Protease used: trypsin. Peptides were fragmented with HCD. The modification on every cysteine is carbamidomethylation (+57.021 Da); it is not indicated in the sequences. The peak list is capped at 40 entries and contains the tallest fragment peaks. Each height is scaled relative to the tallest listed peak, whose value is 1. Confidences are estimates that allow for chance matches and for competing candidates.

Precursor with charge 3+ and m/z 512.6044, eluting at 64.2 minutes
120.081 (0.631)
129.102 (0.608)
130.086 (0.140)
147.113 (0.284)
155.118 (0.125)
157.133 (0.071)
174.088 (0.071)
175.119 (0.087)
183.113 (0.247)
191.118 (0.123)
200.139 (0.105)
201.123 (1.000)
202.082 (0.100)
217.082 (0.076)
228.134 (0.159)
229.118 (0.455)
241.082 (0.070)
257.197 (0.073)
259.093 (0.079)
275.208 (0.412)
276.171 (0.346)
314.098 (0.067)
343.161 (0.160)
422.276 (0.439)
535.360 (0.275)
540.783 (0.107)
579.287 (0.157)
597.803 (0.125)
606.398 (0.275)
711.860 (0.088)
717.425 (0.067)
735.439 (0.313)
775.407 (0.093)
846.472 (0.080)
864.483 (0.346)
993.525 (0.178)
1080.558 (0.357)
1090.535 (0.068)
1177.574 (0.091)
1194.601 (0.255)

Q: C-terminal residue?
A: Lysine, K.

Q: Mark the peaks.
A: 201.12 is a2, 120.08 is imm. F, 129.10 is y1-H2O, 229.12 is b2, 422.28 is y3, 275.21 is y2, 1080.56 is y9, 276.17 is internal FK, 864.48 is y7, 735.44 is y6, 147.11 is y1, 535.36 is y4, 606.40 is y5, 1194.60 is y10, 993.53 is y8, 343.16 is internal N[Deamidated]LN, 228.13 is internal LN, 130.09 is y1-NH3, 597.80 is y10 2+, 540.78 is y9 2+, 200.14 is internal LN-CO, 202.08 is internal NS, 1177.57 is y10-NH3, 711.86 is y12 2+, 846.47 is y7-H2O, 259.09 is internal EE, 217.08 is internal SE, 257.20 is y2-H2O, 174.09 is internal NS-CO, 241.08 is internal EE-H2O, 717.43 is y6-H2O

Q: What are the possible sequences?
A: IN[Deamidated]LNSEEEALFKK
Est. probability: 0.99

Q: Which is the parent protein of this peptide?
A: L-lactate dehydrogenase C chain (LDHC, P07864), residues 306 to 318.